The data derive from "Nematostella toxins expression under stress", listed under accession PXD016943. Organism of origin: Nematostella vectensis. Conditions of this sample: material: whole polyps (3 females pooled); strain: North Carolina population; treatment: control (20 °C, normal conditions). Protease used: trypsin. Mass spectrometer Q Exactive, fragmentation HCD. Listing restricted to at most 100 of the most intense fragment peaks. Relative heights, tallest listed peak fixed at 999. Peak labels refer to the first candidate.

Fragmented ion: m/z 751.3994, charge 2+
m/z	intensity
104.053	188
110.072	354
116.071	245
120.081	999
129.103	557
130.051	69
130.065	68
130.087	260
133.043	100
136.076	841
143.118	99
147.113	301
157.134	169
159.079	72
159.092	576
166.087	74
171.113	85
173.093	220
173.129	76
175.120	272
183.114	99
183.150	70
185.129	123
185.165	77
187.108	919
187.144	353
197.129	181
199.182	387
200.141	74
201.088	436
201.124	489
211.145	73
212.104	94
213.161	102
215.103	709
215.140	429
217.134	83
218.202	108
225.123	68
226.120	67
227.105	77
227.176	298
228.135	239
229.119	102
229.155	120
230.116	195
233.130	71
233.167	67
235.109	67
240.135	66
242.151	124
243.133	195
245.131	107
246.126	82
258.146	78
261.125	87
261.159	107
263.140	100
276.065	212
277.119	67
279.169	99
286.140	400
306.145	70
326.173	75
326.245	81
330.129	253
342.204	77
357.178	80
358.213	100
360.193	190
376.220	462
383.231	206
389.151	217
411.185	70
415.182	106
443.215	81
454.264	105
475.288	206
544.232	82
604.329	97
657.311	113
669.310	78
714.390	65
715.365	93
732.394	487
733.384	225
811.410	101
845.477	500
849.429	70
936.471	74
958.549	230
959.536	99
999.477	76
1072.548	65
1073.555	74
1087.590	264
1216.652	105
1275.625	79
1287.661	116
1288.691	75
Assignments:
187.11 → a2+
215.10 → b2+
129.10 → y1-H2O+
845.48 → y7+
732.39 → y6+
376.22 → y3+
286.14 → b3+
147.11 → y1+
1087.59 → y9+
130.09 → y1-NH3+
330.13 → internal AEE
958.55 → y8+
475.29 → y4+
1287.66 → y11+
657.31 → b6+
415.18 → b4+
1216.65 → y10+
358.21 → y3-H2O+
604.33 → y5+
715.37 → y6-NH3+
544.23 → b5+
443.22 → internal AEEL
357.18 → internal QEV
258.15 → a3+
714.39 → y6-H2O+
First choice: DVAEELIQEVTQK (99%)
PTMs: none
Calculated mass: 1500.7672 Da
Error: +11.4 ppm
Explained intensity: 35%
Protein match: FERM domain-containing protein (NEMVEDRAFT_v1g247943, A7SXF9)
Protein positions: 92-104
Species: Nematostella vectensis
Measured neutral mass: 1500.784 Da
Specificity: one end was not made by the enzyme